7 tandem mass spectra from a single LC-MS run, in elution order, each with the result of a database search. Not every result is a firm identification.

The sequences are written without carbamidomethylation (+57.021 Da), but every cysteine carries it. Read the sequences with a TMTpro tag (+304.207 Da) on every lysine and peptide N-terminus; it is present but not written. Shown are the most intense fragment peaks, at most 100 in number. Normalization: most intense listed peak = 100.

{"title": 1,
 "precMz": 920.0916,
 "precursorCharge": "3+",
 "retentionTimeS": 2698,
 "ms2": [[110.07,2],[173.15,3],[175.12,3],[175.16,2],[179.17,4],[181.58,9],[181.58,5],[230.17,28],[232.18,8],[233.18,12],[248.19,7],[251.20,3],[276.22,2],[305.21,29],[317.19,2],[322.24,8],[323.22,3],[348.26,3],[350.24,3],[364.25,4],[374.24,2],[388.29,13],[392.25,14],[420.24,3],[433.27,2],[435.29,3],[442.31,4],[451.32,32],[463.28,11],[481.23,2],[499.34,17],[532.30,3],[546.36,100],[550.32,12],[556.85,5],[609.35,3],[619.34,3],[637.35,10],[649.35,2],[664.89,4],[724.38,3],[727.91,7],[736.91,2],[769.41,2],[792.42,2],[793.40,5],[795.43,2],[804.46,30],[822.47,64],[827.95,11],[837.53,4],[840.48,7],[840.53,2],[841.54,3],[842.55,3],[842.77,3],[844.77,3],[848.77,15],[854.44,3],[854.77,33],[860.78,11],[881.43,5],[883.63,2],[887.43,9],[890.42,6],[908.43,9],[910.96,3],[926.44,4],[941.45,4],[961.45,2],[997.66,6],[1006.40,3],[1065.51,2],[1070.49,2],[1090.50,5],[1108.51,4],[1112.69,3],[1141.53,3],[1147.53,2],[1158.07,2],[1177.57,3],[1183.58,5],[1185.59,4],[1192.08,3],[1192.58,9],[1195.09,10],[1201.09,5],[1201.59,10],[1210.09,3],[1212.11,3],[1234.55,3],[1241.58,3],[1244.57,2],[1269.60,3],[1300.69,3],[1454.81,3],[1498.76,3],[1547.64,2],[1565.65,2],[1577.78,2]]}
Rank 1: SASSSS[Phospho]DAEGS[Phospho]SEDNKK
Probability correct: 85%
Other contenders: SASSSS[Phospho]DAEGSS[Phospho]EDNKK (prob. 5%)
PTMs: phosphorylation on S6 and phosphorylation on S11
Monoisotopic mass: 2757.2565 Da
Explained intensity: 29%
Backbone bonds with an ion: 11 of 16
Order taken from the database: S6-D7, A8-S11, S12-E13
Identified fragments, taking the likeliest candidate: 305.21 tag ion, 364.25 a1+, 392.25 b1+, 435.29 a2+, 442.31 y2++, 451.32 y1+, 463.28 b2+, 499.34 y3++, 532.30 b3-H2O+, 550.32 b3+, 556.85 y4++, 609.35 a4+, 619.34 b4-H2O+, 637.35 b4+, 664.89 y6++, 724.38 b5+, 727.91 y8-H3PO4++, 793.40 b6-H3PO4+, 827.95 y10-H3PO4++, 883.63 y2+, 887.43 prec-H3PO4+++, 908.43 b7-H3PO4+, 997.66 y3+, 1006.40 b7+, 1108.51 b9-H3PO4+, 1112.69 y4+, 1454.81 y8-H3PO4+

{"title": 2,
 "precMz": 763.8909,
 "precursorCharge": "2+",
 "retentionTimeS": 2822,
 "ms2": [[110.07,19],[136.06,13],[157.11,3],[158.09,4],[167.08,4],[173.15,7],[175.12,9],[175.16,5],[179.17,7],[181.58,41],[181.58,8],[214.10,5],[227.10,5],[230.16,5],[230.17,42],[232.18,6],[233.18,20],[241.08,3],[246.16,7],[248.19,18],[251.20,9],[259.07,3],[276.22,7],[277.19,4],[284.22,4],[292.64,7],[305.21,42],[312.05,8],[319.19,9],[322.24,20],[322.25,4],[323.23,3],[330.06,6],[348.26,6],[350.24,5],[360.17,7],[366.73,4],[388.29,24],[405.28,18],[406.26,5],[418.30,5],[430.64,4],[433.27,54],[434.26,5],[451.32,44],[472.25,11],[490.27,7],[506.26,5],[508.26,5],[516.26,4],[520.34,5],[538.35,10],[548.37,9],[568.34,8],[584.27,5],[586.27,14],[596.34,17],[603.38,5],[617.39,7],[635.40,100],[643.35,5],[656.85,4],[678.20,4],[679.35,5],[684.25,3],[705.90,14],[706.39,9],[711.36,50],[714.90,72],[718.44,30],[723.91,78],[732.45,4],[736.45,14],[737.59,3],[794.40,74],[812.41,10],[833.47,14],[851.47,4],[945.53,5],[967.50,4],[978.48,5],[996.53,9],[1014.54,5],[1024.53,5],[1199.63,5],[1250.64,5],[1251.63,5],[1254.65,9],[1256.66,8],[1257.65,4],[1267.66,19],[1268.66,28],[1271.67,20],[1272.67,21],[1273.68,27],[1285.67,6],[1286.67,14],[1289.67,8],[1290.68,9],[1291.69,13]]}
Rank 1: QYDT[Phospho]PSK
Probability correct: 99%
Other contenders: none found
PTMs: phosphorylation on T4
Monoisotopic mass: 1525.7675 Da
Explained intensity: 40%
Backbone bonds with an ion: 6 of 6
Order taken from the database: none
Identified fragments: 305.21 tag ion, 405.28 a1+, 433.27 b1+, 451.32 y1+, 520.34 y2-H2O+, 538.35 y2+, 568.34 a2+, 596.34 b2+, 617.39 y3-H2O+, 635.40 y3+, 711.36 b3+, 714.90 prec-H3PO4++, 718.44 y4-H3PO4+, 794.40 b4-H3PO4+, 833.47 y5-H3PO4+, 978.48 b6-H3PO4+, 996.53 y6-H3PO4+

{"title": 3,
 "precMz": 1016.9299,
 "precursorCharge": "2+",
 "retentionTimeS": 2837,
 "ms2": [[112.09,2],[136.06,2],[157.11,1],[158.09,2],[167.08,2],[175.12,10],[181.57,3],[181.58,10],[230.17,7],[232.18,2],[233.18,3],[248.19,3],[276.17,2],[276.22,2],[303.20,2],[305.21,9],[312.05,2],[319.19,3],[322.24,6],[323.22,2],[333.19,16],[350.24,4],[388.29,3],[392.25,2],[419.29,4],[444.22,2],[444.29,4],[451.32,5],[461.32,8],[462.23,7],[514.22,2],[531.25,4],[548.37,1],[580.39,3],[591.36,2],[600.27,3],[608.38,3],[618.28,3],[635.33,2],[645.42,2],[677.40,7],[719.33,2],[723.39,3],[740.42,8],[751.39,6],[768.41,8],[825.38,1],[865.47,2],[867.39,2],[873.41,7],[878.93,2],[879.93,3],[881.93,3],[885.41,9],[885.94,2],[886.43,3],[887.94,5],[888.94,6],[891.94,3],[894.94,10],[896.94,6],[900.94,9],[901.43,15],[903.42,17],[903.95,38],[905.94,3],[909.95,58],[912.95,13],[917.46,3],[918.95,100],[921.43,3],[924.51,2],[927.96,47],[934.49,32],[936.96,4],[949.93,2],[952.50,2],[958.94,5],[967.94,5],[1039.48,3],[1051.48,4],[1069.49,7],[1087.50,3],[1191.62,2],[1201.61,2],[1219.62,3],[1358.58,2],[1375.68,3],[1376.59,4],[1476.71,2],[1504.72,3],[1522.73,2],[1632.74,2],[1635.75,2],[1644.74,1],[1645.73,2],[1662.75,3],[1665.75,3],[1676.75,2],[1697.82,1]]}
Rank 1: RFCPS[Phospho]PSTSS[Phospho]EGTR
Probability correct: 85%
Other contenders: RFCPS[Phospho]PSTS[Phospho]SEGTR (prob. 10%)
PTMs: phosphorylation on S5 and phosphorylation on S10
Monoisotopic mass: 2031.8447 Da
Explained intensity: 24%
Backbone bonds with an ion: 8 of 13
Order taken from the database: S5-S10
Identified fragments, taking the likeliest candidate: 112.09 immonium R-NH3, 157.11 y1-H2O+, 158.09 y1-NH3+, 175.12 y1+, 276.17 y2+, 305.21 tag ion, 333.19 y3+, 444.22 y4-H2O+, 461.32 b1+, 462.23 y4+, 531.25 y5-H3PO4+, 580.39 a2+, 591.36 b2-NH3+, 608.38 b2+, 618.28 y6-H3PO4+, 719.33 y7-H3PO4+, 740.42 a3+, 751.39 b3-NH3+, 768.41 b3+, 865.47 b4+, 903.42 y9-H3PO4+, 934.49 b5-H3PO4+, 967.94 prec-H3PO4++, 1219.62 b8-H3PO4+

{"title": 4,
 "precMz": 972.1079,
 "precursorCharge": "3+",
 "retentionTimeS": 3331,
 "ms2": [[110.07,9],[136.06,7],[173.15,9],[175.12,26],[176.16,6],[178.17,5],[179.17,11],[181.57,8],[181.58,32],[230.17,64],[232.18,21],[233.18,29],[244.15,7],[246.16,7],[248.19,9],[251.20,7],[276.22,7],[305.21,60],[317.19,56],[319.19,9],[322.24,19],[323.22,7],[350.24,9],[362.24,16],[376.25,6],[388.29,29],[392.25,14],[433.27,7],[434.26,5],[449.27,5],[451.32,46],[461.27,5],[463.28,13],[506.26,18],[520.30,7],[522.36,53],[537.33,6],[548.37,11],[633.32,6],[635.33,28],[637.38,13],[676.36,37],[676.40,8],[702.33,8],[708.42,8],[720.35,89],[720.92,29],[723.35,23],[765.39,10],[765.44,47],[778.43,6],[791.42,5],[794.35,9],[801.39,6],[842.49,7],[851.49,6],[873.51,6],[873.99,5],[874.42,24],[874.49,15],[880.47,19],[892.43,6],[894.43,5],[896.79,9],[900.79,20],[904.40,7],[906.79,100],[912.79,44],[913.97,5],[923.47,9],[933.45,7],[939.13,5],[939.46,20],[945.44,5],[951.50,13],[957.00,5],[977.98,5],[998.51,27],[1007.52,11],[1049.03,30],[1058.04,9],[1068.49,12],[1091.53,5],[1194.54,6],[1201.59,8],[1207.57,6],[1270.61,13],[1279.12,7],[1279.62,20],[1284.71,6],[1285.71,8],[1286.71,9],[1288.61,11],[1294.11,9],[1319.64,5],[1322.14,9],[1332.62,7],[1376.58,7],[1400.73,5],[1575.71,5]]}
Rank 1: SSEDS[Phospho]GSRKGS[Phospho]SSEVFSDAAR
Probability correct: 50%
Other contenders: SSEDSGS[Phospho]RKGS[Phospho]SSEVFSDAAR (prob. 15%); SSEDS[Phospho]GS[Phospho]RKGSSSEVFSDAAR (prob. 5%); SS[Phospho]EDSGSRKGS[Phospho]SSEVFSDAAR (prob. 5%); something else (prob. 25%)
Identified fragments, taking the likeliest candidate: 175.12 y1+, 246.16 y2+, 305.21 tag ion, 317.19 y3+, 392.25 b1+, 461.27 b2-H2O+, 723.35 b4+, 765.39 y7+, 791.42 b10-H3PO4++, 894.43 y8+, 1068.49 y10+, 1194.54 y12-H3PO4+

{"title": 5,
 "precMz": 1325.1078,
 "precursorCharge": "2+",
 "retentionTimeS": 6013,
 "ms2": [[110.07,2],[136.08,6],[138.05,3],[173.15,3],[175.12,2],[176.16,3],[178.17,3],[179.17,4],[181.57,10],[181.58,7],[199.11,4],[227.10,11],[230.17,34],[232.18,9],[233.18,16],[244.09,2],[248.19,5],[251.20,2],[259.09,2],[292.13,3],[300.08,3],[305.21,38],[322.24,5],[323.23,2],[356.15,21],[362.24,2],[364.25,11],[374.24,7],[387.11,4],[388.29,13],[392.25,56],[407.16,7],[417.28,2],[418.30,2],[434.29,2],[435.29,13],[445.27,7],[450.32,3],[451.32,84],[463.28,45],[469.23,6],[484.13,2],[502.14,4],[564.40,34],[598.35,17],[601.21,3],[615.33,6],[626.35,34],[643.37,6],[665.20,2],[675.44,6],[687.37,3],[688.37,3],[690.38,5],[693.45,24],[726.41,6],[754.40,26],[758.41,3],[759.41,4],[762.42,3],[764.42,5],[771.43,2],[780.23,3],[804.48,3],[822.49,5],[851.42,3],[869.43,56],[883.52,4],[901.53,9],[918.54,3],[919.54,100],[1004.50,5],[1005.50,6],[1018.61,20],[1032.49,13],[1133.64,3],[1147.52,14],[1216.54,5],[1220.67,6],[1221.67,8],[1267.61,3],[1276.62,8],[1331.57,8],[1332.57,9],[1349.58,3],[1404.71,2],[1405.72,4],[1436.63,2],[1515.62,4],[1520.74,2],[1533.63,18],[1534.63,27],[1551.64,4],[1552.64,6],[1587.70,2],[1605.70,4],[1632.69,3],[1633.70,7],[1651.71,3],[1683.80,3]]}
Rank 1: SAYQDYDS[Phospho]DSDVPEELK
Probability correct: 95%
Other contenders: SAYQDYDSDS[Phospho]DVPEELK (prob. 5%)
PTMs: phosphorylation on S8
Monoisotopic mass: 2648.2028 Da
Explained intensity: 75%
Backbone bonds with an ion: 15 of 16
Order taken from the database: S8-D9
Identified fragments, taking the likeliest candidate: 136.08 immonium Y, 199.11 internal-PE-CO, 227.10 internal-PE, 244.09 internal-QD, 259.09 internal-EE, 292.13 internal-YQ, 305.21 tag ion, 356.15 internal-PEE, 364.25 a1+, 392.25 b1+, 407.16 internal-YQD, 434.29 y1-NH3+, 435.29 a2+, 445.27 b2-H2O+, 451.32 y1+, 463.28 b2+, 469.23 internal-PEEL, 564.40 y2+, 598.35 a3+, 626.35 b3+, 675.44 y3-H2O+, 693.45 y3+, 726.41 a4+, 754.40 b4+, 804.48 y4-H2O+, 822.49 y4+, 851.42 b5-H2O+, 869.43 b5+, 901.53 y5-H2O+, 919.54 y5+, 1004.50 a6+, 1005.50 a6+ isotope, 1018.61 y6+, 1032.49 b6+, 1133.64 y7+, 1147.52 b7+, 1216.54 b8-H3PO4+, 1220.67 y8+, 1221.67 y8+ isotope, 1331.57 b9-H3PO4+, 1332.57 b9-H3PO4+ isotope, 1404.71 y10-H3PO4+, 1405.72 y10-H3PO4+ isotope, 1533.63 b11-H3PO4+, 1534.63 b11-H3PO4+ isotope, 1632.69 b12-H3PO4+

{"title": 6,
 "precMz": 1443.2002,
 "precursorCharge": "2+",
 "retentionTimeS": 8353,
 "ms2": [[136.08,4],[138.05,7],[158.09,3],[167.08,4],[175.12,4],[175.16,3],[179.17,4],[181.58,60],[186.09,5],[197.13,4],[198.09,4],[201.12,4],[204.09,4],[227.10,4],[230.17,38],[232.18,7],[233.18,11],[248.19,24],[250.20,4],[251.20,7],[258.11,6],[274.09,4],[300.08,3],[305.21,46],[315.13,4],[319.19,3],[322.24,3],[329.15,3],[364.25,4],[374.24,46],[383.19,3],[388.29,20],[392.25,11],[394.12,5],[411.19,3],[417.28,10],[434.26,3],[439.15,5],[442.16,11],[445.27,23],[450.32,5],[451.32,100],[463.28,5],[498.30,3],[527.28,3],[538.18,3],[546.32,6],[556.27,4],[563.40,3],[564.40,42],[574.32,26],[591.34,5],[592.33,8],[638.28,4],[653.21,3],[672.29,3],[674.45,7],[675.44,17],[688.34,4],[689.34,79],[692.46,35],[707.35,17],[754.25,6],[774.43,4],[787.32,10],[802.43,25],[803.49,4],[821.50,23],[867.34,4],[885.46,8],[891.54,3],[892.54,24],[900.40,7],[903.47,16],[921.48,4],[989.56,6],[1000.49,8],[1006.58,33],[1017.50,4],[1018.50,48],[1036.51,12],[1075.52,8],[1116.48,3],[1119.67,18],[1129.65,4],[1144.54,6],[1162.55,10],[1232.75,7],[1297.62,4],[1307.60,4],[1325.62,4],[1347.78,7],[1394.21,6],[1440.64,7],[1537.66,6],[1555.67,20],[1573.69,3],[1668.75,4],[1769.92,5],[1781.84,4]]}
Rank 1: S[Phospho]AEDLTDGSYDDILNAEQLK
Probability correct: 99%
Other contenders: none found
PTMs: phosphorylation on S1
Monoisotopic mass: 2884.3876 Da
Explained intensity: 61%
Backbone bonds with an ion: 13 of 19
Order taken from the database: S1-E3, T6-D7, G8-D11
Identified fragments: 136.08 immonium Y, 158.09 internal-NA-CO, 186.09 internal-NA, 258.11 internal-EQ, 305.21 tag ion, 315.13 internal-NAE, 329.15 internal-AEQ, 394.12 internal-YDD, 445.27 b2-H3PO4+, 451.32 y1+, 564.40 y2+, 574.32 b3-H3PO4+, 672.29 b3+, 674.45 y3-H2O+, 675.44 y3-NH3+, 689.34 b4-H3PO4+, 692.46 y3+, 787.32 b4+, 802.43 b5-H3PO4+, 803.49 y4-H2O+, 821.50 y4+, 885.46 y13++, 892.54 y5+, 900.40 b5+, 903.47 b6-H3PO4+, 989.56 y6-NH3+, 1006.58 y6+, 1018.50 b7-H3PO4+, 1075.52 b8-H3PO4+, 1116.48 b7+, 1119.67 y7+, 1162.55 b9-H3PO4+, 1232.75 y8+, 1325.62 b10-H3PO4+, 1347.78 y9+, 1394.21 prec-H3PO4++, 1440.64 b11-H3PO4+, 1555.67 b12-H3PO4+, 1668.75 b13-H3PO4+, 1769.92 y13+, 1781.84 b14-H3PO4+

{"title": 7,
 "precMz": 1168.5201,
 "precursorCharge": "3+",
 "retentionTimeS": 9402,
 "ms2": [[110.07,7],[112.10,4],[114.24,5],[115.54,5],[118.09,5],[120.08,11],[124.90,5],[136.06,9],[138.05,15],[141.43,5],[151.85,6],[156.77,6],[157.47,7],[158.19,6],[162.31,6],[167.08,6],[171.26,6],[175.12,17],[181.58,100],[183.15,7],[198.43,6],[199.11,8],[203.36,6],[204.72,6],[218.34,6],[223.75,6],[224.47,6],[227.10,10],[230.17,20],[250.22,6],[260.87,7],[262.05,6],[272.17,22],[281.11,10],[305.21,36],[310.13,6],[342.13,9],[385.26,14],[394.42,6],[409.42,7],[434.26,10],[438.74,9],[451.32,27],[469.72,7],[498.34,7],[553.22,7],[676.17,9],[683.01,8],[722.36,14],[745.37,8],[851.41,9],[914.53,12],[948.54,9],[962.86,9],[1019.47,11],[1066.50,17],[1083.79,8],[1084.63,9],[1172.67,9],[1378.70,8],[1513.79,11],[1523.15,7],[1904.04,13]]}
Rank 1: DSSQESQS[Phospho]GTVSDAELSCS[Phospho]GISSLEILPR
Probability correct: 20%
Other contenders: DSSQESQS[Phospho]GTVSDAELS[Phospho]CSGISSLEILPR (prob. 20%); DSSQESQSGT[Phospho]VSDAELSCS[Phospho]GISSLEILPR (prob. 10%); DSSQESQSGT[Phospho]VSDAELS[Phospho]CSGISSLEILPR (prob. 10%); something else (prob. 40%)
Identified fragments, taking the likeliest candidate: 175.12 y1+, 272.17 y2+, 305.21 tag ion, 385.26 y3+, 498.34 y4+, 722.36 b4+, 851.41 b5+, 914.53 y8+, 1066.50 b7+, 1084.63 y10+, 1513.79 y14-H3PO4+

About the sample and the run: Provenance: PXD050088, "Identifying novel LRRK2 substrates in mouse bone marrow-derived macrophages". In terms of species, the sample is from Mus musculus. The study asks how the Parkinson's disease-linked LRRK2 G2019S variant, and a kinase-dead D1994A mutant, change LRRK2 substrate phosphorylation in mouse bone marrow-derived macrophages after lysosomal damage. Wild-type and mutant macrophages, untreated or treated with LLOMe, were compared by TMTpro 16-plex proteomics and phosphoproteomics with four replicates per condition. The sample: material: bone marrow-derived macrophages. Proteolysis was carried out with trypsin. Spectra were acquired by HCD fragmentation; the instrument was Orbitrap Eclipse.